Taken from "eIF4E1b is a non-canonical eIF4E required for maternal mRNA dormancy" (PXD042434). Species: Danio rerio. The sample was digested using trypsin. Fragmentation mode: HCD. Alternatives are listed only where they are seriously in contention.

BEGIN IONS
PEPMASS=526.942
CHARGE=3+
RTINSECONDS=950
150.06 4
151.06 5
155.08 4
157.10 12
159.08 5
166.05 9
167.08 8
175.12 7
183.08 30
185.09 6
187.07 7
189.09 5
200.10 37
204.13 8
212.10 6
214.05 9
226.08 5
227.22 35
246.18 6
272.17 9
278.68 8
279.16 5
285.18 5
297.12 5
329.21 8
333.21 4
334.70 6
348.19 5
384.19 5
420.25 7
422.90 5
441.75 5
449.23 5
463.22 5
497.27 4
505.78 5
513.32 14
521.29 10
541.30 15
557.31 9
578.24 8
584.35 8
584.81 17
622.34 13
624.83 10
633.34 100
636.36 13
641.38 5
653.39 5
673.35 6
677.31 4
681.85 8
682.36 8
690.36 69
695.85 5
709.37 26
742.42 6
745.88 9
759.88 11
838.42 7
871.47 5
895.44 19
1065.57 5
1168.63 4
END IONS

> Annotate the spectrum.
internal PS-CO: 157.10
internal SA: 159.08
internal PS-H2O: 167.08
y1+: 175.12
b2-NH3+: 183.08
internal PS: 185.09
b2+: 200.10
internal NP: 212.10
y2+: 272.17
b3-NH3+: 297.12
internal PSAQ: 384.19
y7++: 441.75
y8-NH3++: 497.27
y8++: 505.78
y9++: 541.30
y10++: 584.81
y11-NH3++: 624.83
y11++: 633.34
y5-NH3+: 636.36
y5+: 653.39
y12-NH3++: 681.85
y12-NH3++ M+1: 682.36
y12++: 690.36
y13-NH3++: 745.88
y10+: 1168.63

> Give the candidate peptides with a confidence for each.
AQNPSAQTQPQRPR - very high, 99%
Likely interfering peptide: TM[Oxidation]AAQHNMVDDGSGK, charge 3, m/z 526.56; its peaks: y2+ 204.13, y4+ 348.19, y5+ 463.22, y6+ 578.24, y7+ 677.31